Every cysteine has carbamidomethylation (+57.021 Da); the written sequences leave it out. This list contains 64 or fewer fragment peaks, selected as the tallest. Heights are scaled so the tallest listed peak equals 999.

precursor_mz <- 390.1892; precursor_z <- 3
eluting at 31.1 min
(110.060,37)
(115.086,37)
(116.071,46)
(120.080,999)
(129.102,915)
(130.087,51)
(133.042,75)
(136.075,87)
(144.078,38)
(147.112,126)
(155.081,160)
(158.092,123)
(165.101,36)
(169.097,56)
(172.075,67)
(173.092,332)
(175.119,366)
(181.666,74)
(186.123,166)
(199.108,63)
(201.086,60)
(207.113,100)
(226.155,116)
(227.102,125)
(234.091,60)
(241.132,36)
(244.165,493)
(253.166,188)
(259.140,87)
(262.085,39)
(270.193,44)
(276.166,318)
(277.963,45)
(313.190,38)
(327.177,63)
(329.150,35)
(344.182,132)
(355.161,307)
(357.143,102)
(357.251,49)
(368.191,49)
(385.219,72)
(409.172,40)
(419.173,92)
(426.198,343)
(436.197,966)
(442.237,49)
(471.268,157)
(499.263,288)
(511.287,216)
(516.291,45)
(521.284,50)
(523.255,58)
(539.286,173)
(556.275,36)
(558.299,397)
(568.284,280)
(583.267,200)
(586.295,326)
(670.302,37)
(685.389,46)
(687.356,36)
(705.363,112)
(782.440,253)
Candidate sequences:
1. IRDGGSFCTR [firm]
Formula: C47H77N17O16S | Calculated monoisotopic mass: 1167.5455 Da | Bond coverage: 8 of 9 | From protein: Probable acyl-CoA thioesterase II TesB2 (TEII) (tesB2, I6X4S7) | Species: Mycobacterium tuberculosis
Fragment assignments: imm. F (120.080), imm. C(cam) (133.042), y1-NH3 (158.092), y1 (175.119), internal-CT-CO (234.091), b5-H2O^2 (241.132), b2-NH3 (253.166), y2-NH3 (259.140), internal-CT (262.085), b2 (270.193), y2 (276.166), y6-H2O^2 (355.161), b3-NH3 (368.191), b3 (385.219), y3-NH3 (419.173), y3 (436.197), b4 (442.237), a5 (471.268), b5 (499.263), a6 (558.299), b6-H2O (568.284), y4 (583.267), b6 (586.295), y5 (670.302)

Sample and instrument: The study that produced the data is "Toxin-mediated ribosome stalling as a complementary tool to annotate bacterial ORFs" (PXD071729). Species of origin: Mycobacterium tuberculosis H37Rv. Proteolytic enzyme: trypsin. Acquired on Orbitrap Eclipse.